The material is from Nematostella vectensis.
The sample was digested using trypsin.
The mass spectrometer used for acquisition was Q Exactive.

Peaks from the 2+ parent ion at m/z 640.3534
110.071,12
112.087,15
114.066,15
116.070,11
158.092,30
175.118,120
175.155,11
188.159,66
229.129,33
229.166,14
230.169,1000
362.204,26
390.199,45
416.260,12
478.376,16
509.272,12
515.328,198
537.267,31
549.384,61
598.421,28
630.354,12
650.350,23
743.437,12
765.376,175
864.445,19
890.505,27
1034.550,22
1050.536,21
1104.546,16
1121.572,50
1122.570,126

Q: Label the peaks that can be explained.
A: 175.118 -> y(1); 416.260 -> y(4); 515.328 -> y(5); 630.354 -> y(6); 743.437 -> y(7); 890.505 -> y(8); 390.199 -> b(1); 537.267 -> b(2); 650.350 -> b(3); 765.376 -> b(4); 864.445 -> b(5); 1034.550 -> b(7); 158.092 -> y(1)-NH3; 229.129 -> y(2)-NH3; 362.204 -> a(1); 509.272 -> a(2); 112.087 -> R-NH3 immonium; 230.169 -> cleaved tag

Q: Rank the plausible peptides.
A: [TMT6plex]-C[Carbamidomethyl]FLDVGLAR
Probability: 99%

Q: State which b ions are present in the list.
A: b1, b2, b3, b4, b5 and b7.

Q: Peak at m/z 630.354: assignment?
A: m/z: 630.354 | Ion: y(6) | Description: the last 6 residues (DVGLAR), charge 1+